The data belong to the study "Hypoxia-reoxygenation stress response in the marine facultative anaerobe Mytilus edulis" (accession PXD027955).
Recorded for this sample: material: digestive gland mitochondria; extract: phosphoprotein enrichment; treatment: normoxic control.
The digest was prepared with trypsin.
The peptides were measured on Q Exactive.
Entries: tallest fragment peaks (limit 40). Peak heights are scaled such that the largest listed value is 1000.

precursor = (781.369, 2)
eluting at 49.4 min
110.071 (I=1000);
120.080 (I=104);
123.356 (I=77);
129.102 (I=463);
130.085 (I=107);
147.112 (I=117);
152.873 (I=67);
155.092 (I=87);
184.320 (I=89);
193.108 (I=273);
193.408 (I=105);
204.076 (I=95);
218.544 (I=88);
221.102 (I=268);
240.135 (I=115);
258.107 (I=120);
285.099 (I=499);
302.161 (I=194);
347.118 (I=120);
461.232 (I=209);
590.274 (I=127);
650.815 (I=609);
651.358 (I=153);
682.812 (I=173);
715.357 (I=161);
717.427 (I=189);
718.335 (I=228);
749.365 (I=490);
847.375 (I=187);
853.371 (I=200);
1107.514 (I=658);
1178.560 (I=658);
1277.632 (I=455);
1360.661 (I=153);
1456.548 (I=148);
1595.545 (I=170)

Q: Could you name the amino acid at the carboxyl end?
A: Lysine, written K.

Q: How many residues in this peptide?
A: Number of residues: 13.

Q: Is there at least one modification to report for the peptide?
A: Yes. The peptide carries the following: oxidation on M2.

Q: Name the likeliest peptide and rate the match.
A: HM[Oxidation]VAFIEQEANEK
Probability correct: 99%

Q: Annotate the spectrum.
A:
| m/z | ion |
|---|---|
| 110.07 | immonium H |
| 120.08 | immonium F |
| 129.10 | y(1)-H2O |
| 130.09 | y(1)-NH3 |
| 147.11 | y(1) |
| 221.10 | b(2)-CH4SO |
| 258.11 | internal EQ |
| 285.10 | b(2) |
| 461.23 | y(4) |
| 590.27 | y(5) |
| 651.36 | b(6)-CH4SO |
| 715.36 | b(6) |
| 718.34 | y(6) |
| 749.37 | parent-CH4SO^2 |
| 847.38 | y(7) |
| 1107.51 | y(9) |
| 1178.56 | y(10) |
| 1277.63 | y(11) |
| 1360.66 | y(12)-CH4SO |